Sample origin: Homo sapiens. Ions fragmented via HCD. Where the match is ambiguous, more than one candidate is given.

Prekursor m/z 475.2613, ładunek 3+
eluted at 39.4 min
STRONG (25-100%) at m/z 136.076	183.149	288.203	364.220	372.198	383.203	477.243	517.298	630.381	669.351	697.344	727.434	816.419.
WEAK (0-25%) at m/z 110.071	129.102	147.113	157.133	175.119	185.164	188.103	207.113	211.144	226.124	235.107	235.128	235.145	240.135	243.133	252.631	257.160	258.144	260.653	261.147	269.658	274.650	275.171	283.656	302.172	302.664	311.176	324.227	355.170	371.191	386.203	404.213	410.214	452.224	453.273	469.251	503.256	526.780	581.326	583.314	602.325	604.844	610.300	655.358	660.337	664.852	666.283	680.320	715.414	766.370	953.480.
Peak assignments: y6 at 727.434; y4 at 517.298; b6 at 697.344; y6 2+ at 364.220; b3 at 372.198; a6 at 669.351; int(PI-CO) at 183.149; y5 at 630.381; b4 at 469.251; int(PI) at 211.144; y2 at 275.171; y3-H2O at 386.203; y2-NH3 at 258.144; y1-H2O at 129.102; b5 2+ at 283.656; y2-H2O at 257.160; b6-NH3 at 680.320; y3 at 404.213; int(PILE) at 453.273; b4 2+ at 235.128; int(PILEQ) at 581.326; int(PIL) at 324.227; b4-NH3 at 452.224; b3-NH3 at 355.170; y1 at 147.113; y10 2+ at 604.844; b4-H2O 2+ at 226.124; int(LE) at 243.133; int(LEQ) at 371.191; b5-H2O 2+ at 274.650; a2 at 188.103
Match: NTRPPMPILEQK
Probability correct: 99%
Mods: none
Share of listed intensity explained: 57%
Bonds covered: 10 of 11
Taxon: Homo sapiens
Order taken from the database: N1-T2